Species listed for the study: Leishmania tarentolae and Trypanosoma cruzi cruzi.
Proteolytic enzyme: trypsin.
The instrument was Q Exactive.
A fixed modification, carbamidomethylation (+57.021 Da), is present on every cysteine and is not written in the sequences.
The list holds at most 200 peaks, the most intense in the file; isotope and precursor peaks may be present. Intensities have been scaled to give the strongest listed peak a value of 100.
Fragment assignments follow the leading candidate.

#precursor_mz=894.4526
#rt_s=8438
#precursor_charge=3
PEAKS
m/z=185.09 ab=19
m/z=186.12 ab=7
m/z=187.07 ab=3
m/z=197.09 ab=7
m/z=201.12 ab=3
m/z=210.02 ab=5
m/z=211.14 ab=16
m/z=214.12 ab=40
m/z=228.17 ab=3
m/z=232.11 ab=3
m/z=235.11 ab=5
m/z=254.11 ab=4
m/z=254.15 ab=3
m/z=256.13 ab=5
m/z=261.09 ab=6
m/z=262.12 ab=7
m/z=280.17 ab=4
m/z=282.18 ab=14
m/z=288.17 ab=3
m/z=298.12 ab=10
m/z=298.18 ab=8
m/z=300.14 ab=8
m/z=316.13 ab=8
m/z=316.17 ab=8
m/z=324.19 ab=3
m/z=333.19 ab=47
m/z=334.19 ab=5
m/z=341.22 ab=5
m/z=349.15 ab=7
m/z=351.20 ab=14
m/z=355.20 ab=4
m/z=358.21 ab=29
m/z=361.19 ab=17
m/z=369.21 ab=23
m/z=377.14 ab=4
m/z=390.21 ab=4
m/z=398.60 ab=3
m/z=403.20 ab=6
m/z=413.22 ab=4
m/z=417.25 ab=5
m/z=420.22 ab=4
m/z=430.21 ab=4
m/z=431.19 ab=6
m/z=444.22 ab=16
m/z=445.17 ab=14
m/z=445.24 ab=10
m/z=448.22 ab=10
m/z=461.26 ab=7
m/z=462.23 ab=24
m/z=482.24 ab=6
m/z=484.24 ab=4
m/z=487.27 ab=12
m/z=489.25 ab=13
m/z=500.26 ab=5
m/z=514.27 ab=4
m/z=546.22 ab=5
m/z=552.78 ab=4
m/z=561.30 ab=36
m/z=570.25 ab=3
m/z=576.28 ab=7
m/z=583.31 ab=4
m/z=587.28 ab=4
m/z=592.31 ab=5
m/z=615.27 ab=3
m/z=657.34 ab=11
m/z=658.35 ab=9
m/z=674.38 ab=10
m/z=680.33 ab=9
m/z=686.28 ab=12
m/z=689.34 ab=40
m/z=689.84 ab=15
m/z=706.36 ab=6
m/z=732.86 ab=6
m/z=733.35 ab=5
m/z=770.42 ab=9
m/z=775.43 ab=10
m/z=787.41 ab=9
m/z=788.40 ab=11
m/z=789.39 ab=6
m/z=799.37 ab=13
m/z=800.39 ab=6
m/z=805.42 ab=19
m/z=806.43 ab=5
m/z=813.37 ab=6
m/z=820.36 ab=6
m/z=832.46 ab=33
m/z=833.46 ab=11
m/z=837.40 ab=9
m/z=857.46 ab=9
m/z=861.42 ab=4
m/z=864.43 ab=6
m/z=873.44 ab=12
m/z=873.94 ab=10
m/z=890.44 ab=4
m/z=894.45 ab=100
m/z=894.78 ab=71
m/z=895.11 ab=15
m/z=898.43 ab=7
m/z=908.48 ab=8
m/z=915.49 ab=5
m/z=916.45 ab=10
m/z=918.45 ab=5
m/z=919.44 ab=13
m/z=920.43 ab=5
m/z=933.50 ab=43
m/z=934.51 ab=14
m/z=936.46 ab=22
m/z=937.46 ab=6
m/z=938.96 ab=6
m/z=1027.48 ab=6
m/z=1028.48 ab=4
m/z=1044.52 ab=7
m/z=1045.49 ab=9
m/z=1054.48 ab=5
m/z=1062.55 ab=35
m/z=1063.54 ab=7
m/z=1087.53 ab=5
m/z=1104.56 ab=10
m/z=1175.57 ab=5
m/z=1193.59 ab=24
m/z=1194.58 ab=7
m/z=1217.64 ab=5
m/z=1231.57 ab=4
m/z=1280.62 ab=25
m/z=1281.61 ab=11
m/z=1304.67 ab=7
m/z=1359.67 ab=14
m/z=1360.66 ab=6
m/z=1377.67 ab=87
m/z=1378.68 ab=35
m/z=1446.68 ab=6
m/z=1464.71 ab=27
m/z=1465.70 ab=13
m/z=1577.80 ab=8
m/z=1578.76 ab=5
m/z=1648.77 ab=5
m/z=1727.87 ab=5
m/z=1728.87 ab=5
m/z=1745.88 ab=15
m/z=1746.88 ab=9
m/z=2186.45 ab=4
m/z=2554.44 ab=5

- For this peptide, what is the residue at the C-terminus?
  Lysine [K].

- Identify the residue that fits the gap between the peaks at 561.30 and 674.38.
  The spacing of 113.08 matches leucine or isoleucine (L/I), whose residue mass is 113.08.

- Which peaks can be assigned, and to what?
  333.19,y2
462.23,y3
561.30,y4
674.38,y5
775.43,y6
832.46,y7
933.50,y8
1062.55,y9
1193.59,y10
1280.62,y11
1377.67,y12
689.34,y12++
1464.71,y13
732.86,y13++
1577.80,y14
789.39,y14++
1745.88,y16
873.44,y16++
938.96,y17++
214.12,b2
361.19,b3
448.22,b4
658.35,b6
805.42,b7
936.46,b8
1104.56,b10
1217.64,b11
1304.67,b12
316.17,y2-NH3
444.22,y3-H2O
915.49,y8-H2O
1175.57,y10-H2O
1359.67,y12-H2O
680.33,y12-H2O++
1446.68,y13-H2O
1727.87,y16-H2O
864.43,y16-H2O++
197.09,b2-NH3
430.21,b4-H2O
431.19,b4-NH3
787.41,b7-H2O
788.40,b7-NH3
918.45,b8-H2O
919.44,b8-NH3
1087.53,b10-NH3
186.12,a2
420.22,a4
894.45,precursor+++
185.09,internal-SP
201.12,internal-LS
211.14,internal-PL
235.11,internal-FS
261.09,internal-ME
262.12,internal-NF
280.17,internal-SPL-H2O
282.18,internal-PAL
298.12,internal-EW-H2O
298.18,internal-SPL
300.14,internal-MPA
316.13,internal-EW
349.15,internal-NFS
358.21,internal-PLF
369.21,internal-PALS
413.22,internal-MPAL
445.17,internal-PSME
445.24,internal-FSPL
489.25,internal-PLFM
546.22,internal-PSMET
657.34,internal-PLFMPA
334.19,y2 isotope
689.84,y12++ isotope
806.43,b7 isotope
833.46,y7 isotope
873.94,y16++ isotope
894.78,precursor+++ isotope
934.51,y8 isotope
937.46,b8 isotope
1281.61,y11 isotope
1360.66,y12-H2O isotope
1378.68,y12 isotope
1728.87,y16-H2O isotope
1746.88,y16 isotope

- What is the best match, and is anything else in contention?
  VNFSPLFMPALSPSMETGTIVEWK
Posterior probability: 99%
Other candidates: -

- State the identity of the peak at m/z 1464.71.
  Ion y13 is the peak at m/z 1464.71: the last 13 residues (SPSMETGTIVEWK), charge 1+.

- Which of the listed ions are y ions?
  y2, y3, y4, y5, y6, y7, y8, y9, y10, y11, y12, y13, y14, y16 and y17.

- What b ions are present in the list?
  b2, b3, b4, b6, b7, b8, b10, b11 and b12.